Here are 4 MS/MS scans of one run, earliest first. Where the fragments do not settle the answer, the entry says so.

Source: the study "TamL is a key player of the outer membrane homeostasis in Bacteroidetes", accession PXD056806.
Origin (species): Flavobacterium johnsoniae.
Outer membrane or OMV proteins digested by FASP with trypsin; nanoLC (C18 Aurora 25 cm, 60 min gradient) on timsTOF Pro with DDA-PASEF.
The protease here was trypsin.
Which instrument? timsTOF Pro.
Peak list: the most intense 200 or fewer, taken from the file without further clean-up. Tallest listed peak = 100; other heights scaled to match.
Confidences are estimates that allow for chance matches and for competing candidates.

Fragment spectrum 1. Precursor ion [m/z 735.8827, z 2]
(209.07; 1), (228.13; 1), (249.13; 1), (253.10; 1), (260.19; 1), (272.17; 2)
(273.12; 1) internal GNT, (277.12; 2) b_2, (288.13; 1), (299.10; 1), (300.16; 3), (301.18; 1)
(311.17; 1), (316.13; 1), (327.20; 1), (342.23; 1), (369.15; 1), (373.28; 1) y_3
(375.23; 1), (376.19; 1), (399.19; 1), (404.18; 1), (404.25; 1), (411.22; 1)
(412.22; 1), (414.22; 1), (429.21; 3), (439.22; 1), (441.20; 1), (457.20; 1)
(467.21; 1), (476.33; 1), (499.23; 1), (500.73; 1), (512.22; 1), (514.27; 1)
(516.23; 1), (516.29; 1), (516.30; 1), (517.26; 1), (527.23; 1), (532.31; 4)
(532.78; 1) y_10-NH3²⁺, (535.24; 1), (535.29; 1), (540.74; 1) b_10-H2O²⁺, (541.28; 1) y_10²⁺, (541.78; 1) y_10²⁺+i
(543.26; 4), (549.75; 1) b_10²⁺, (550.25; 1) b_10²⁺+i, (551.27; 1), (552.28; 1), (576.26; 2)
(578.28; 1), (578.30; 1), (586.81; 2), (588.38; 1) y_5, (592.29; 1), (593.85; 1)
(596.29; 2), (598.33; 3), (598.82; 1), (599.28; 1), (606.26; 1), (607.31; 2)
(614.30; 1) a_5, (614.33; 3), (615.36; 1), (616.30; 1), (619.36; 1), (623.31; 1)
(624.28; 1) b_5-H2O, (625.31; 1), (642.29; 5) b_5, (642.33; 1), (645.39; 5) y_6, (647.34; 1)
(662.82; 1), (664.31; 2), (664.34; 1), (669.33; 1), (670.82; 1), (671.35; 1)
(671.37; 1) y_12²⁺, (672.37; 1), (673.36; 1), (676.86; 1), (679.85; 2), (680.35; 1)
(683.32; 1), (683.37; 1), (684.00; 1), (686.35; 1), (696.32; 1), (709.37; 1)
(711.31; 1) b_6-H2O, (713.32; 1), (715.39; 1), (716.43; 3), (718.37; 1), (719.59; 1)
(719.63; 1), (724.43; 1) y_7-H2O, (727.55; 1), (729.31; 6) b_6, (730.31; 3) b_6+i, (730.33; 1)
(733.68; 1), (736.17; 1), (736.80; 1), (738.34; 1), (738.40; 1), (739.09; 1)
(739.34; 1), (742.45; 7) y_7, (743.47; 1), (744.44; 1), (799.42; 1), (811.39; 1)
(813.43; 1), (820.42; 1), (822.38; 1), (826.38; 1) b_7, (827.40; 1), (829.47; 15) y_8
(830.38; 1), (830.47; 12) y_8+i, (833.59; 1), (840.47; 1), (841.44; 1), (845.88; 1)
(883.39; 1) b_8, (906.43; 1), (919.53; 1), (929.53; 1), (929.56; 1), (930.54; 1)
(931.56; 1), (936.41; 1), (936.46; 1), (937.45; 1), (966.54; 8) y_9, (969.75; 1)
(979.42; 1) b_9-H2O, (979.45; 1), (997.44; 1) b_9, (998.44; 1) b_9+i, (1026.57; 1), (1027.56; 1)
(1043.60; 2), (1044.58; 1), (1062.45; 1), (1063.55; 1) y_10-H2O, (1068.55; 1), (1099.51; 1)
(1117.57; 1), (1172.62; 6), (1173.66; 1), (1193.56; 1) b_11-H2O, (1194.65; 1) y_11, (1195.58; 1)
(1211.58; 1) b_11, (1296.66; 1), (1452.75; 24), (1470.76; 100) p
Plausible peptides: {"EFLDHSPGNTLIK": 0.99}

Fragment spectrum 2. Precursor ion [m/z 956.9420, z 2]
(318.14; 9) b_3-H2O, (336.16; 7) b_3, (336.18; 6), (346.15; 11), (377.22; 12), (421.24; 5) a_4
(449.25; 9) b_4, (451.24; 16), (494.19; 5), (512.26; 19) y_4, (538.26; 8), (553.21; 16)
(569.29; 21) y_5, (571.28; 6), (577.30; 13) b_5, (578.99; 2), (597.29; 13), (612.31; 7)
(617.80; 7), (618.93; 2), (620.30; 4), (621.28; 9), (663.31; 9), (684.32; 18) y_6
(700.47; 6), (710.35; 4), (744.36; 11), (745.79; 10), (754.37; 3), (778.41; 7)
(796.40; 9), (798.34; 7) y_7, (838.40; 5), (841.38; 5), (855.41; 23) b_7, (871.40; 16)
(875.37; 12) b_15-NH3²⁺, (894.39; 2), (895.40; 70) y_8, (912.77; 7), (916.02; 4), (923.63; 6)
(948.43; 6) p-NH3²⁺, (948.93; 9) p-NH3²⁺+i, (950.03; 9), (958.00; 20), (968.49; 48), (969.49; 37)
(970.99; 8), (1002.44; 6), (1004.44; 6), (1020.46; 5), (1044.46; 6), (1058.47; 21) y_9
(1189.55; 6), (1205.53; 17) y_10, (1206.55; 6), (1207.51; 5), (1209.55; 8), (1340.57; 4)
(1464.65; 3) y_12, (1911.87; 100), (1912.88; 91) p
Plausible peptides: {"ATYLQMFYPNN(deam)GPHMK": 0.98}

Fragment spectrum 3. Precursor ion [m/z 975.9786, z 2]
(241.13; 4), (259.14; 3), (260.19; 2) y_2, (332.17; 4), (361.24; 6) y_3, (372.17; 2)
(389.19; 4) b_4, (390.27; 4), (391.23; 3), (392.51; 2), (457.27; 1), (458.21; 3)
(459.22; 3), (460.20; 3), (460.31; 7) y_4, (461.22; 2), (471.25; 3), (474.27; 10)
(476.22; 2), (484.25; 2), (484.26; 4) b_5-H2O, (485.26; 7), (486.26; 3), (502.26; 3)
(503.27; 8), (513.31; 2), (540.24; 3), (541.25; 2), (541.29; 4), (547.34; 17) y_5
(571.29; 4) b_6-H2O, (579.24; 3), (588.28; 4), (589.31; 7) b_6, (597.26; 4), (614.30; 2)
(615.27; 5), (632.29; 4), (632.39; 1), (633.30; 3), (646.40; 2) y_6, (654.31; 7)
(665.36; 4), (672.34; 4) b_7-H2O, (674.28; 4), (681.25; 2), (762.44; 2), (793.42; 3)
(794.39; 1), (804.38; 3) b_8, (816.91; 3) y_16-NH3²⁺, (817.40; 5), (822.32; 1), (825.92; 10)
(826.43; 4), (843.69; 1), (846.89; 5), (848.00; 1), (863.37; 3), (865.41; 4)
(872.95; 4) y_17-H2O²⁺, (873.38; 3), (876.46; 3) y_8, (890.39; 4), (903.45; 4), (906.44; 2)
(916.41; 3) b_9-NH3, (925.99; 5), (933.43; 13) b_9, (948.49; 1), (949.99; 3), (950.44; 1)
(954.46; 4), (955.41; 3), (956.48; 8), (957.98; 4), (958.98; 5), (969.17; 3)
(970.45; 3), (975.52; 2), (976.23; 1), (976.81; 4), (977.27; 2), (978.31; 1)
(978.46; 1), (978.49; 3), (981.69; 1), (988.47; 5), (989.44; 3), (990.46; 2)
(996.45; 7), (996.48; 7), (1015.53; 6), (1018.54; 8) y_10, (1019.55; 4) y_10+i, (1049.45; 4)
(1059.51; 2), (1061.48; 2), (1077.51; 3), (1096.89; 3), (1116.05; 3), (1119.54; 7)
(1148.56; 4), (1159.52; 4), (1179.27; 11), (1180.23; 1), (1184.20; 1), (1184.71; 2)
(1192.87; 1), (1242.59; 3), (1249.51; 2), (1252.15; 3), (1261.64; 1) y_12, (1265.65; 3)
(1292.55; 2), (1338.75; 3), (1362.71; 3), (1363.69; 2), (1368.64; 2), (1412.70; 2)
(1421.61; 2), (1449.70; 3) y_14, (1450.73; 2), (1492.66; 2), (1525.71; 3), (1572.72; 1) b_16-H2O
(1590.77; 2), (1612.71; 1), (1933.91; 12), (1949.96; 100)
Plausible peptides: {"GMISLSTNEAADN(deam)VSVTLK": 0.85}

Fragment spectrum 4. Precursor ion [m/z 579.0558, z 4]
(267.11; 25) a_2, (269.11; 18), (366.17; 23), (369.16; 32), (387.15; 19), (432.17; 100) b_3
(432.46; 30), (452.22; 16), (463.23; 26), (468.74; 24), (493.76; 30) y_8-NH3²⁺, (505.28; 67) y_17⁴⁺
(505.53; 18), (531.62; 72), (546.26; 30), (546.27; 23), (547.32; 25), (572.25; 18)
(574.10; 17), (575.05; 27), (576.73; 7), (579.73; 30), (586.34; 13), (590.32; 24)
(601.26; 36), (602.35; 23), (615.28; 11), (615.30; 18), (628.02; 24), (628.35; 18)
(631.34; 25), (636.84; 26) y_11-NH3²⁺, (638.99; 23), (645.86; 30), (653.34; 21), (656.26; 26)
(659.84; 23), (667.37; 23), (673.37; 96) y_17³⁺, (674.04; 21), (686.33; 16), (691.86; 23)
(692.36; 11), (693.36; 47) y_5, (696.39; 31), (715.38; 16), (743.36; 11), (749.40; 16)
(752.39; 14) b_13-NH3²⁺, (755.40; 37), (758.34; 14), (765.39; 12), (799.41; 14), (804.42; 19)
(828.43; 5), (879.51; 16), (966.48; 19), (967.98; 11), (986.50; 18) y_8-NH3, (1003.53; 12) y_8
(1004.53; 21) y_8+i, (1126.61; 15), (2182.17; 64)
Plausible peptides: {"MYHLLEHVGTKPNVFYHVK isolated at M+1": 0.30, "MYHLLEHVGTKPN(deam)VFYHVK": 0.15}
Either deamidation, or the instrument picked a heavier isotope.